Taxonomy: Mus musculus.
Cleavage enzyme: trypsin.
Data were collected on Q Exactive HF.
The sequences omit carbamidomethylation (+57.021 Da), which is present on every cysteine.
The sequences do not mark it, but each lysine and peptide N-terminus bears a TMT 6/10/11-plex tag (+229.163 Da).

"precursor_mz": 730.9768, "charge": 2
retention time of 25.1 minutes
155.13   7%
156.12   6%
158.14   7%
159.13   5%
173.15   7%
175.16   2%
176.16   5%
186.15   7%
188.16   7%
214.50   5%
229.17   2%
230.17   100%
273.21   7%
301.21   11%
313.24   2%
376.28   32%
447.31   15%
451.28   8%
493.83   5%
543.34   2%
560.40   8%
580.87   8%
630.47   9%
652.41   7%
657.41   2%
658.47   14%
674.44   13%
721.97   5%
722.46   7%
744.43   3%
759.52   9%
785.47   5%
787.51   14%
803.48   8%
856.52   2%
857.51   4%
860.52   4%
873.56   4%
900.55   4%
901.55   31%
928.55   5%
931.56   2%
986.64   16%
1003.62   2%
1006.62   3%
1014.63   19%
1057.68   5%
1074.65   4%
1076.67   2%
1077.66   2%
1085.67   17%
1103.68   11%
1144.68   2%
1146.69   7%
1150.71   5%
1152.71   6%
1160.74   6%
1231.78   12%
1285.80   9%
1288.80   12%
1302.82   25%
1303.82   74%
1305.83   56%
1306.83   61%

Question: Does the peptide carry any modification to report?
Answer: No, none.

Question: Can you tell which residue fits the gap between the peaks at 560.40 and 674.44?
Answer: The gap comes to 114.04. The residue that fits is asparagine (N), residue mass 114.04.

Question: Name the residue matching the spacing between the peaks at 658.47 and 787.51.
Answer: The step is 129.04; glutamate (E) has residue mass 129.04 and matches it.

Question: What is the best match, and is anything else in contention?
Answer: AKENLAK, near certain, 99%

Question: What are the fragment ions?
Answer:
| m/z | ion |
|---|---|
| 230.17 | cleaved tag |
| 273.21 | a1 |
| 301.21 | b1 |
| 376.28 | y1 |
| 447.31 | y2 |
| 451.28 | b4^2 |
| 543.34 | b6^2 |
| 560.40 | y3 |
| 580.87 | y6^2 |
| 630.47 | a2 |
| 657.41 | y4-NH3 |
| 658.47 | b2 |
| 674.44 | y4 |
| 721.97 | prec-H2O^2 |
| 722.46 | prec-NH3^2 |
| 759.52 | a3 |
| 785.47 | y5-H2O |
| 787.51 | b3 |
| 803.48 | y5 |
| 873.56 | a4 |
| 901.55 | b4 |
| 986.64 | a5 |
| 1014.63 | b5 |
| 1057.68 | a6 |
| 1085.67 | b6 |
| 1160.74 | y6 |